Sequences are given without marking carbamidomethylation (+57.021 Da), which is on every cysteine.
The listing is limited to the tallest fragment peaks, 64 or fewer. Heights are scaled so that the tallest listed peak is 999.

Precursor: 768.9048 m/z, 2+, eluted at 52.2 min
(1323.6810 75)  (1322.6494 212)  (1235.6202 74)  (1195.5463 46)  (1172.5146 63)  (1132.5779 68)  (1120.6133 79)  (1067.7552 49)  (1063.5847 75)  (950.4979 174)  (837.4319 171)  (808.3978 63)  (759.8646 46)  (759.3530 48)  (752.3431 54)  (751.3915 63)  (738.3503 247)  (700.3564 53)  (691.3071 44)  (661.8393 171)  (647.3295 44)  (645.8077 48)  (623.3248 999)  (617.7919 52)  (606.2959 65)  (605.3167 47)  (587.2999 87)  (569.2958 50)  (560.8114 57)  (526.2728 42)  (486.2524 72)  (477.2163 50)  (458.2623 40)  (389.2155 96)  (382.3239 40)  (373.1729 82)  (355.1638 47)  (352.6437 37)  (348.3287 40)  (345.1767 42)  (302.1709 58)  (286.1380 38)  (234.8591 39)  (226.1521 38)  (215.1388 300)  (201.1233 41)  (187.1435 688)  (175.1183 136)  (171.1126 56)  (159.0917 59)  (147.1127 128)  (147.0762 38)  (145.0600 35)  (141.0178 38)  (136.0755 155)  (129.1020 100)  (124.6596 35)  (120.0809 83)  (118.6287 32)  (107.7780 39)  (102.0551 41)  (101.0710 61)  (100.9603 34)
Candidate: TLSN(deam)GLLVDPHNQK
Conf.: 99%
Elemental formula: C66H109N19O23 | Theoretical neutral mass: 1535.7944 Da | Mass error: +0.4 ppm | Intensity explained: 68% | Bonds covered: 11 of 13 | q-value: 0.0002 | Observed mass: 1535.795 Da | Order taken from the database: T1-L2, N12-Q13
Peak labels: 147.1127 y1 | 389.2155 y3 | 526.2728 y4 | 623.3248 y5 | 738.3503 y6 | 837.4319 y7 | 950.4979 y8 | 1063.5847 y9 | 1120.6133 y10 | 560.8114 y10++ | 1235.6202 y11 | 1322.6494 y12 | 661.8393 y12++ | 215.1388 b2 | 302.1709 b3 | 587.2999 b6 | 129.1020 y1-H2O | 606.2959 y5-NH3 | 569.2958 b6-H2O | 187.1435 a2 | 171.1126 int. GL | 201.1233 int. LS | 286.1380 int. N(deam)GL | 373.1729 int. LSN(deam)G | 477.2163 int. PHNQ | 101.0710 immonium Q

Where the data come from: The sample was obtained from Marchantia polymorpha. Sample conditions: run type: fraction series; material: thallus with rhizoids; pooled conditions: Tak-1, Tak-2, Mpfer-1, Mpmri-1; extract: strong cation exchange fractionation; fraction: SCX fraction 5. The enzyme used for digestion was trypsin. Instrument: Q Exactive Plus (fragmentation by HCD).